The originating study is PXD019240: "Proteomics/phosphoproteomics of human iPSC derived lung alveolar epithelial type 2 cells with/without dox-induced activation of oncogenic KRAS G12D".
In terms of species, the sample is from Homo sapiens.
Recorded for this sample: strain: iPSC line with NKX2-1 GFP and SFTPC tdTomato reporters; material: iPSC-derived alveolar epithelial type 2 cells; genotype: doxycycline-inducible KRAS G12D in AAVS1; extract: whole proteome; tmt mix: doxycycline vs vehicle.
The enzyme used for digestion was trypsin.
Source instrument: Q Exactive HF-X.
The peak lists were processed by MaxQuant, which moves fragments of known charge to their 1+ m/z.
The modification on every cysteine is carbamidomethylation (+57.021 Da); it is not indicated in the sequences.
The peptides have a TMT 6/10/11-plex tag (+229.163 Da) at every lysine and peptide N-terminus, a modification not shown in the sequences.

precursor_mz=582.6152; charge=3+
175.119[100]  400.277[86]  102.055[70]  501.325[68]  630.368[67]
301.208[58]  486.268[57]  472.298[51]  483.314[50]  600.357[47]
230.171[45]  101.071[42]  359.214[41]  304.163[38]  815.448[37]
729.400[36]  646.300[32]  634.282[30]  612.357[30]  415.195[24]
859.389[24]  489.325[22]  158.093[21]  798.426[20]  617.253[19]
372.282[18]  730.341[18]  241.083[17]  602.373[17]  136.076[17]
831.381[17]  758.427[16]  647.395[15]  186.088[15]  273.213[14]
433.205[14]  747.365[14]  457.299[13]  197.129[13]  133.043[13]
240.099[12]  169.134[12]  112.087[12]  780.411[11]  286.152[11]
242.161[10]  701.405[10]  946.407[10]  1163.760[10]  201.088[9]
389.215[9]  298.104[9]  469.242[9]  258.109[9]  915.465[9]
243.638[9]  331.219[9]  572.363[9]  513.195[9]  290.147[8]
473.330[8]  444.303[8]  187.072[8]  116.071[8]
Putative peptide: ELQEADGQCPVDR (near certain)
Formula: C68[13C]4H117N20[15N]O27S; Share of listed intensity explained: 43%; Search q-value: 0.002; Source protein: Lysophosphatidic acid phosphatase type 6 (ACP6, Q9NPH0); Residues: 33-45; Specificity: one end was not made by the enzyme; Residues whose order the peaks leave open: G7-Q8
Peak labels: 175.119: y1, 290.147: y2, 389.215: y3, 486.268: y4, 243.638: y4++, 646.300: y5, 831.381: y7, 946.407: y8, 359.214: b1, 472.298: b2, 600.357: b3, 729.400: b4, 915.465: b6, 158.093: y1-NH3, 469.242: y4-NH3, 331.219: a1, 444.303: a2, 572.363: a3, 701.405: a4, 101.071: Imm-Q, 102.055: Imm-E, 112.087: Imm-R-NH3, 133.043: Imm-C(cam), 230.171: cleaved tag